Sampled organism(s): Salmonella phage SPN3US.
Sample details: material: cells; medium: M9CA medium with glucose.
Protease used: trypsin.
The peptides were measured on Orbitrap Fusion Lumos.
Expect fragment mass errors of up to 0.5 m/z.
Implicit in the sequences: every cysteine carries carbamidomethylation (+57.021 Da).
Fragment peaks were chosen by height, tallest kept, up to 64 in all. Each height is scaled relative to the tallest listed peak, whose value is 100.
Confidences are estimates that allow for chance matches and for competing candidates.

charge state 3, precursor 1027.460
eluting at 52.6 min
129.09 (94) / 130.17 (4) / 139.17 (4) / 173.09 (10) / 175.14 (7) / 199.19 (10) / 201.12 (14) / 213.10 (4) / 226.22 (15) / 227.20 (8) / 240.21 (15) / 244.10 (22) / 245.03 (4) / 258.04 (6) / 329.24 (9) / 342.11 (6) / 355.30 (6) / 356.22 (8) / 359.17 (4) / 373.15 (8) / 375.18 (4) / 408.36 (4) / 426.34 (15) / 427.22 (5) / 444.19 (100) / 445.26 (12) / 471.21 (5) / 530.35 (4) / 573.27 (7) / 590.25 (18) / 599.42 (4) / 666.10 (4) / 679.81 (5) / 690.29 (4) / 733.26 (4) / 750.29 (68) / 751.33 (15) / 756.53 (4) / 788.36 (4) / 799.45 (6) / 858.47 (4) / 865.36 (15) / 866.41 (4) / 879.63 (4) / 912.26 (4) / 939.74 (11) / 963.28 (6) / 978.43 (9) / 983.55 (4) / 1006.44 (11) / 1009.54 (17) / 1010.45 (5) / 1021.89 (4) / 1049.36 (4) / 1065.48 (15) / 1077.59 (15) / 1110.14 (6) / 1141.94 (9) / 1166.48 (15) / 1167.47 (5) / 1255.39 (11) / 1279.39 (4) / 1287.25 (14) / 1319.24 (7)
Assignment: AEKDPEEGGM[Oxidation]RPNQM[Oxidation]VLTSIDCPTCGR
P(correct): 99%
Formula: C122H202N38O47S4 | Monoisotopic mass: 3079.3467 Da | Backbone bonds with an ion: 11 of 26 | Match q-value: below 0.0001 | Neutral mass: 3079.358 Da | Order not shown by the fragments: A1-E2, P5-E7, G8-L17, P23-G26
Explained peaks:
129.09 (94) "?" / 130.17 (4) "?" / 139.17 (4) "?" / 173.09 (10) "a2" / 175.14 (7) "y1" / 199.19 (10) "?" / 201.12 (14) "b2" / 213.10 (4) "?" / 226.22 (15) "?" / 227.20 (8) "?" / 240.21 (15) "?" / 244.10 (22) "?" / 245.03 (4) "?" / 258.04 (6) "?" / 329.24 (9) "b3" / 342.11 (6) "?" / 355.30 (6) "?" / 356.22 (8) "?" / 359.17 (4) "?" / 373.15 (8) "?" / 375.18 (4) "y3-NH3" / 408.36 (4) "?" / 426.34 (15) "?" / 427.22 (5) "?" / 444.19 (100) "b4" / 445.26 (12) "b4 M+1" / 471.21 (5) "?" / 530.35 (4) "?" / 573.27 (7) "y5-NH3" / 590.25 (18) "y5" / 599.42 (4) "?" / 666.10 (4) "?" / 679.81 (5) "?" / 690.29 (4) "?" / 733.26 (4) "y6-NH3" / 750.29 (68) "y6" / 751.33 (15) "y6 M+1" / 756.53 (4) "?" / 788.36 (4) "?" / 799.45 (6) "b7" / 858.47 (4) "?" / 865.36 (15) "y7" / 866.41 (4) "y7 M+1" / 879.63 (4) "?" / 912.26 (4) "?" / 939.74 (11) "?" / 963.28 (6) "?" / 978.43 (9) "y8" / 983.55 (4) "?" / 1006.44 (11) "?" / 1009.54 (17) "?" / 1010.45 (5) "?" / 1021.89 (4) "?" / 1049.36 (4) "?" / 1065.48 (15) "y9" / 1077.59 (15) "?" / 1110.14 (6) "?" / 1141.94 (9) "y20++" / 1166.48 (15) "y10" / 1167.47 (5) "y10 M+1" / 1255.39 (11) "?" / 1279.39 (4) "?" / 1287.25 (14) "?" / 1319.24 (7) "y23++"